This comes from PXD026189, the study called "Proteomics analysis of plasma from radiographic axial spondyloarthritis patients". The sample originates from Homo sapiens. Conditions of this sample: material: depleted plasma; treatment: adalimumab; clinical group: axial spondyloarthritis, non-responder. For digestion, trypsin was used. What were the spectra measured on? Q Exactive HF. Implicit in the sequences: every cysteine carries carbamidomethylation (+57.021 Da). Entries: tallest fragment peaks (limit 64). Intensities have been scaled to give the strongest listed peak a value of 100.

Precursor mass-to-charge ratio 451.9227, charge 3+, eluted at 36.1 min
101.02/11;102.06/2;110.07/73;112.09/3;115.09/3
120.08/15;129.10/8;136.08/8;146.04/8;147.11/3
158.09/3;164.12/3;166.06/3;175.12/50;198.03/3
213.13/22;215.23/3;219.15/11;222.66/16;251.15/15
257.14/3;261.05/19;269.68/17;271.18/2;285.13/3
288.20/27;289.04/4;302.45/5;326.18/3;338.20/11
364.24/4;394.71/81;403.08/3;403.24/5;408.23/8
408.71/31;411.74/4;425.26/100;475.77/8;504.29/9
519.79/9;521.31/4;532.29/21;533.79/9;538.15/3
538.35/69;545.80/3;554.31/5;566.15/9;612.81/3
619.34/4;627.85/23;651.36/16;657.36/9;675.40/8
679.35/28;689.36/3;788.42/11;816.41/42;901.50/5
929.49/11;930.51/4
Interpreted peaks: y1 175.12 | y2 288.20 | y3 425.26 | y3^2 213.13 | y4 538.35 | y4^2 269.68 | y5 675.40 | y5^2 338.20 | y6^2 411.74 | y8^2 554.31 | y9^2 627.85 | b3 403.24 | b4 532.29 | b5 679.35 | b6 816.41 | b6^2 408.71 | b7 929.49 | y1-17 158.09 | y2-17 271.18 | y3-17 408.23 | y4-17 521.31 | y8-17^2 545.80 | y9-17^2 619.34 | a2 219.15 | a4 504.29 | a5 651.36 | a6 788.42 | a7 901.50 | int. HL 251.15 | int. FH-28 257.14 | int. FH 285.13 | int. LHL 364.24 | immonium E 102.06 | immonium H 110.07 | immonium R-17 112.09 | immonium F 120.08
Sequence: VFREFHLHLR
How sure: 99%
Not ruled out: none in contention
Chemical formula: C64H96N20O13
Mass error: -0.2 ppm
Bonds covered: 9 of 9
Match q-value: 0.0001
Measured neutral mass: 1352.746 Da